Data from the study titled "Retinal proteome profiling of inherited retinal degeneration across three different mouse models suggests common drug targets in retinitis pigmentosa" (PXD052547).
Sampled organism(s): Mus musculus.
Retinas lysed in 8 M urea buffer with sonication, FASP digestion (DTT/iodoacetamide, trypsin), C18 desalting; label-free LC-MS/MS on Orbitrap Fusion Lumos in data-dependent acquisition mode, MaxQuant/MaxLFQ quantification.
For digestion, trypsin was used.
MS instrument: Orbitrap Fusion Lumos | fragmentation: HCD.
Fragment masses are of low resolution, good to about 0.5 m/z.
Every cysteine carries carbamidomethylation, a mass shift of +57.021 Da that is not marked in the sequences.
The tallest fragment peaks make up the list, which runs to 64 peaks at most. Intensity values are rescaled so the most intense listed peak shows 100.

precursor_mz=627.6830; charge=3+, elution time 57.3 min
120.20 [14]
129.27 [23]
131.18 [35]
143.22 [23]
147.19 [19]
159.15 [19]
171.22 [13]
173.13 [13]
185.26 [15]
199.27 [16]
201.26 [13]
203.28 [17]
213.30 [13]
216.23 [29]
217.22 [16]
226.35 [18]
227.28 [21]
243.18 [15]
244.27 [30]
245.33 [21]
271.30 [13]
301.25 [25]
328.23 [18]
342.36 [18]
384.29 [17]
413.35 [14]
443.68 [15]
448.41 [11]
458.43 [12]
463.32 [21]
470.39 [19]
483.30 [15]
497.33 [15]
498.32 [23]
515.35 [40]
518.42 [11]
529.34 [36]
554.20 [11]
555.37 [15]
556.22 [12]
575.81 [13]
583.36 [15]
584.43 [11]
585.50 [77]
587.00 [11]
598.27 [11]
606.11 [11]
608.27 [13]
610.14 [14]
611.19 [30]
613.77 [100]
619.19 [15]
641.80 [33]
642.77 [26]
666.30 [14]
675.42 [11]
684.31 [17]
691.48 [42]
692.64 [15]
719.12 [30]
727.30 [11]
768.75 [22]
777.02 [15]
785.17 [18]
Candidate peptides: {"SAGIK[Carbamyl]VIMVTGDHPITAK": "high, 90%"}
Modifications: carbamylation on K5
Monoisotopic mass: 1880.0190 Da
Error: +4.4 ppm
Matched intensity: 28%
Backbone bonds with an ion: 10 of 17
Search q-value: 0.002
Order not fixed by the main ion series: S1-A2, M8-V9, T10-D12, P14-A17
Matched peaks:
120.20 [14] ?
129.27 [23] ?
131.18 [35] a2
143.22 [23] ?
147.19 [19] y1
159.15 [19] b2
171.22 [13] ?
173.13 [13] ?
185.26 [15] ?
199.27 [16] ?
201.26 [13] ?
203.28 [17] ?
213.30 [13] ?
216.23 [29] b3
217.22 [16] ?
226.35 [18] ?
227.28 [21] ?
243.18 [15] ?
244.27 [30] ?
245.33 [21] ?
271.30 [13] ?
301.25 [25] y3-18 or a4
328.23 [18] ?
342.36 [18] ?
384.29 [17] ?
413.35 [14] ?
443.68 [15] ?
448.41 [11] ?
458.43 [12] ?
463.32 [21] ?
470.39 [19] y9^2
483.30 [15] ?
497.33 [15] ?
498.32 [23] ?
515.35 [40] ?
518.42 [11] ?
529.34 [36] y5
554.20 [11] ?
555.37 [15] ?
556.22 [12] ?
575.81 [13] ?
583.36 [15] ?
584.43 [11] ?
585.50 [77] y11^2
587.00 [11] ?
598.27 [11] ?
606.11 [11] ?
608.27 [13] ?
610.14 [14] ?
611.19 [30] ?
613.77 [100] ?
619.19 [15] ?
641.80 [33] y12^2
642.77 [26] ?
666.30 [14] y6
675.42 [11] ?
684.31 [17] ?
691.48 [42] y13^2
692.64 [15] ?
719.12 [30] ?
727.30 [11] ?
768.75 [22] ?
777.02 [15] y14^2
785.17 [18] ?